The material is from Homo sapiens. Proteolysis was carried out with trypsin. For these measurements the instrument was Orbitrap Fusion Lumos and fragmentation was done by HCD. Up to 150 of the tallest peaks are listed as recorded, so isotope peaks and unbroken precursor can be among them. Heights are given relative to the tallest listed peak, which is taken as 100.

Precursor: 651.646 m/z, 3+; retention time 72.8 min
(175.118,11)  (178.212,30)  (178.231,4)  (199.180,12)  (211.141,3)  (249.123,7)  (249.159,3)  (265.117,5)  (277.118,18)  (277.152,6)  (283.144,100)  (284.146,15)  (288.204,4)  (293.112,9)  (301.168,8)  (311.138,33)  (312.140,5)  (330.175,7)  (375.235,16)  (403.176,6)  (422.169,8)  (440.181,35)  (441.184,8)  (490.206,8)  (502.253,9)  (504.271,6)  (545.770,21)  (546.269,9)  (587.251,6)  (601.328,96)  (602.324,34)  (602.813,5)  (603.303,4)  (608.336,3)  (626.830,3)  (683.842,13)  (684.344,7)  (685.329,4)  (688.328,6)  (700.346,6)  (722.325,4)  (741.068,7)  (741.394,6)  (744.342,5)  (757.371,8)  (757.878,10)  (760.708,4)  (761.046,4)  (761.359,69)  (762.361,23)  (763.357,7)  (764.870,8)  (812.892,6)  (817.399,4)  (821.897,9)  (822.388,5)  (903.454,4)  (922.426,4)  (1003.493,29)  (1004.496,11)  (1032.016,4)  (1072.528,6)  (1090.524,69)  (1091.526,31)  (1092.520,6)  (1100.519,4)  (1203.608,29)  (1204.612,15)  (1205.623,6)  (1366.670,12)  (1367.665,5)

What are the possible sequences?
FYEFYLSK(gg)C(cam)PESLR
P(correct): 0.99

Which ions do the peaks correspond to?
ion	m/z
y1	175.118
internal EF-CO	249.123
internal YL-CO	249.159
internal YE-CO	265.117
internal EF	277.118
internal YL	277.152
a2	283.144
a2 iso1	284.146
y2	288.204
internal YE	293.112
y5 2+	301.168
b2	311.138
b2 iso1	312.140
internal SK(gg)	330.175
y3	375.235
internal K(gg)C(cam)	403.176
b3-H2O	422.169
b3	440.181
b3 iso1	441.184
internal SK(gg)C(cam)	490.206
y7 2+	502.253
y4	504.271
y8 2+	545.770
y8 2+ iso1	546.269
b4	587.251
y5	601.328
y10 2+	683.842
y10 2+ iso1	684.344
y6-NH3	744.342
y11 2+	757.371
y11 2+ iso1	757.878
y6	761.359
y6 iso1	762.361
y12-H2O 2+	812.892
y12 2+	821.897
y7	1003.493
y7 iso1	1004.496
y8-H2O	1072.528
y8	1090.524
y8 iso1	1091.526
y8 iso2	1092.520
y9	1203.608
y9 iso1	1204.612
y9 iso2	1205.623
y10	1366.670
y10 iso1	1367.665

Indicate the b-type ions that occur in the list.
b2, b3 and b4.

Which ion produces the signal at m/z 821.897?
The ion y12 2+ accounts for m/z 821.897: the last 12 residues (EFYLSKCPESLR), charge 2+.

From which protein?
Zinc finger MYM-type protein 3 (ZMYM3, Q14202), residues 1299 to 1312.

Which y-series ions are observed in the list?
y1, y2, y3, y4, y5, y6, y7, y8, y9, y10, y11 and y12.